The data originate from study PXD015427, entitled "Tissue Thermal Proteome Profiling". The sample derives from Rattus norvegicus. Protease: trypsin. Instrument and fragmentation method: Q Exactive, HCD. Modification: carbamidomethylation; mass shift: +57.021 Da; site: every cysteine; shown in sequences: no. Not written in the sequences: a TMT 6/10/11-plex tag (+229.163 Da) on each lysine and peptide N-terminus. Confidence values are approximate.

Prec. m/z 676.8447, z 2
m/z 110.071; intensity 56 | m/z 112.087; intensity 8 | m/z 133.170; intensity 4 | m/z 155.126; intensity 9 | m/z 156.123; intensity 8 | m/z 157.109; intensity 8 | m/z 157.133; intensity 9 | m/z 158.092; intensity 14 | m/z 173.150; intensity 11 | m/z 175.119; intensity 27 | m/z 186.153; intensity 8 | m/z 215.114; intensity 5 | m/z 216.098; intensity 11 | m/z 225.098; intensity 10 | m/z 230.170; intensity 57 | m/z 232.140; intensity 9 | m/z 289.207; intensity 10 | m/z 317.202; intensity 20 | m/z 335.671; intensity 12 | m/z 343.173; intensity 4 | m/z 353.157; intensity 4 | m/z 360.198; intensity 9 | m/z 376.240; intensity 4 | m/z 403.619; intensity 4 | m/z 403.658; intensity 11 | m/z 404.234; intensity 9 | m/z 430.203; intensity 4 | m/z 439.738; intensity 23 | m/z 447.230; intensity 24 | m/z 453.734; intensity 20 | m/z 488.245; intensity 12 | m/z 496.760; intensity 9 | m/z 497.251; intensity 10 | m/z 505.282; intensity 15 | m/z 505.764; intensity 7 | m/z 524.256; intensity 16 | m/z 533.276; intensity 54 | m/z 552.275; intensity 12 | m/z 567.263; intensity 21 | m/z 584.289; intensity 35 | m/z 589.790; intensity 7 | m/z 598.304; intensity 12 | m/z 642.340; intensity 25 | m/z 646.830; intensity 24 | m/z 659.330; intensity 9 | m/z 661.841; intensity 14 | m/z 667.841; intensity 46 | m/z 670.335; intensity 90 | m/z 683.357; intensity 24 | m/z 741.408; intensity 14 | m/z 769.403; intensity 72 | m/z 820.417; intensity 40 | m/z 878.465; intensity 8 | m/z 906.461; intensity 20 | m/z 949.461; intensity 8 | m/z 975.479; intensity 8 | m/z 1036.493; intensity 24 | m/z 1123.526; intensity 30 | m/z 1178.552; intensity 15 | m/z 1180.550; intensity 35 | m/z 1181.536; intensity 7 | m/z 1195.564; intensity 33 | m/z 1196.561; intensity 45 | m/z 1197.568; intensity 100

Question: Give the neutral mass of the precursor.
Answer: Neutral mass = 2 × (m/z − 1.00728) = 1351.675 Da.

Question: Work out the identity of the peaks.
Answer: 175.119 = y1, 232.140 = y2, 360.198 = y3, 447.230 = y4, 584.289 = y5, 683.357 = y6, 820.417 = y7, 949.461 = y8, 1036.493 = y9, 317.202 = b1, 404.234 = b2, 533.276 = b3, 670.335 = b4, 769.403 = b5, 906.461 = b6, 453.734 = b6++, 497.251 = b7++, 589.790 = b9++, 157.109 = y1-H2O, 158.092 = y1-NH3, 215.114 = y2-NH3, 343.173 = y3-NH3, 430.203 = y4-NH3, 567.263 = y5-NH3, 975.479 = b7-H2O, 488.245 = b7-H2O++, 552.275 = b8-H2O++, 289.207 = a1, 376.240 = a2, 505.282 = a3, 642.340 = a4, 741.408 = a5, 878.465 = a6, 667.841 = prec-H2O++, 216.098 = internal SQ, 225.098 = internal HS, 353.157 = internal HSQ, 110.071 = immonium H, 112.087 = immonium R-NH3, 230.170 = cleaved tag

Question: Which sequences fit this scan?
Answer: SSEHVHSQGR - confident, 99%

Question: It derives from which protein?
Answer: ER membrane protein complex subunit 1 (Emc1, A0A8I5ZYA8), residues 718 to 727.